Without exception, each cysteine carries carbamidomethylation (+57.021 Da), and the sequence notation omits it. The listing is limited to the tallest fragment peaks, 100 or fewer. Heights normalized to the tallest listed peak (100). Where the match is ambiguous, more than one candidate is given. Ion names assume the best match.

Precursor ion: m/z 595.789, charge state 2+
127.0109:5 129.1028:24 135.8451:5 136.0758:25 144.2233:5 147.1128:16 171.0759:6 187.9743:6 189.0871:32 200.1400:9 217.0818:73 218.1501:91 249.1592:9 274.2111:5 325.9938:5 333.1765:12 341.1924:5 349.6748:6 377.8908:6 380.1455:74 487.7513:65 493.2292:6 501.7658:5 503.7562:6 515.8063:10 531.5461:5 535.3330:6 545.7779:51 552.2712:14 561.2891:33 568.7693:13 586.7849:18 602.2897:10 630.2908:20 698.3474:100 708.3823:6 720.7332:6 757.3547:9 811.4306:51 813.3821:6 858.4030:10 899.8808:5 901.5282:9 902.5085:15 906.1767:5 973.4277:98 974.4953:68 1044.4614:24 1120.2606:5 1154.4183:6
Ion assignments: 147.1128 y1; 218.1501 y2; 333.1765 y3; 561.2891 y4; 698.3474 y5; 349.6748 y5++; 811.4306 y6; 974.4953 y7; 487.7513 y7++; 552.2712 y8++; 217.0818 b2; 380.1455 b3; 493.2292 b4; 630.2908 b5; 858.4030 b6; 973.4277 b7; 1044.4614 b8; 129.1028 y1-H2O; 200.1400 y2-H2O; 189.0871 a2; 602.2897 a5; 586.7849 prec-H2O++; 136.0758 Y immonium
Peptide matches:
  SEYLHK(+100.02)DAK [probable]
Modified residues: succinylation on K6 | Taxon: Saccharomyces cerevisiae | Measured neutral mass: 1189.563 Da

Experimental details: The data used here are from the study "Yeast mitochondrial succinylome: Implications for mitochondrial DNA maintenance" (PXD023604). The analysed material came from Saccharomyces cerevisiae. The peptides come from proteins digested with trypsin. Which instrument and fragmentation? LTQ Orbitrap Elite and HCD.